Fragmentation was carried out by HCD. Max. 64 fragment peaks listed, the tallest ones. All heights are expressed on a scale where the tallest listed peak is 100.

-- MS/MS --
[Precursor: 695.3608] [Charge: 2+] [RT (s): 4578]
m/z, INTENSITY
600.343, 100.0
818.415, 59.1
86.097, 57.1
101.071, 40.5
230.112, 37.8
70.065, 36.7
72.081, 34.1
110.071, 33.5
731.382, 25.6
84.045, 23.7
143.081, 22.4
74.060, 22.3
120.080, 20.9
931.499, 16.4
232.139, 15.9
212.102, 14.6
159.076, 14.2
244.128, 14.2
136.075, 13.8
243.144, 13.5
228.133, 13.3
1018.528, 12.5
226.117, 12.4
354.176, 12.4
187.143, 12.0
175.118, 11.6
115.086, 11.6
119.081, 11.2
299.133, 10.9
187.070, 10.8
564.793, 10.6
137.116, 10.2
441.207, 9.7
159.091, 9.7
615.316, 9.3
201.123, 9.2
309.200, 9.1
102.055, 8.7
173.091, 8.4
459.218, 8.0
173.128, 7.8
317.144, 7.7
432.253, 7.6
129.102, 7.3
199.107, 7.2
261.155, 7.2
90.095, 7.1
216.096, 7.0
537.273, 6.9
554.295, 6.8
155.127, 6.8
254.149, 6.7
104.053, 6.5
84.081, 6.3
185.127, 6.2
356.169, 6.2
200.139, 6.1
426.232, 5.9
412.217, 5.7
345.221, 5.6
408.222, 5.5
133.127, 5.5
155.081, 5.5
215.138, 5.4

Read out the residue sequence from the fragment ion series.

The precursor at m/z 695.3608, charge 2+, has a neutral mass of 1388.707 Da.

y ladder (C-terminus first), start = water + proton (19.018):
y1 175.118: +156.100 = R
y2 232.139: +57.021 = G
y3 345.221: +113.082 = L/I
y4 432.253: +87.032 = S
y6 600.343: +168.090 = a gap, perhaps A + P
y7 731.382: +131.039 = M
y8 818.415: +87.033 = S
y9 931.499: +113.084 = L/I
y10 1018.528: +87.029 = S
Gap from the last y ion to MH+: 371.19 = an unread stretch

The b-ion series, read from the N-terminus, with a start of 1.007 (one proton):
b2 143.081: +142.074 = a gap consistent with A + A
b3 244.128: +101.047 = T
b5 459.218: +215.090 = a gap, perhaps N + T, or Q + S

Between the cleavages of b 244.128 and y 1018.528, by the precursor mass: 128.07 = Q

Reading, N- to C-terminus: [142.074]TQSLSM[168.090]SLGR (unresolved stretches are given as masses). Any L could be I.

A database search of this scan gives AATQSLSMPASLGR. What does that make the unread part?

142.074 = AA (calculated 142.074)
168.090 = PA (calculated 168.090)
Peptide mass: 1388.708 Da (calculated).

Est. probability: 99%
Peaks accounted for: imm(P) (70.065) | imm(T) (74.060) | imm(Q-NH3) (84.045) | imm(L/I) (86.097) | imm(Q) (101.071) | imm(M) (104.053) | a(2) (115.086) | b(2) (143.081) | int(AT-H2O) (155.081) | int(AS) (159.076) | int(AT) (173.091) | int(SL-CO) (173.128) | y(1) (175.118) | int(SL) (201.123) | int(TQ-H2O) (212.102) | int(QS) (216.096) | b(3)-H2O (226.117) | int(TQ) (230.112) | y(2) (232.139) | b(3) (244.128) | int(TQS-H2O) (299.133) | int(TQS) (317.144) | y(3) (345.221) | b(4)-H2O (354.176) | int(PASLG) (426.232) | y(4) (432.253) | b(5)-H2O (441.207) | b(5) (459.218) | b(6)-H2O (554.295) | y(11)-H2O^2 (564.793) | y(6) (600.343) | y(12)-H2O^2 (615.316) | y(7) (731.382) | y(8) (818.415) | y(9) (931.499) | y(10) (1018.528)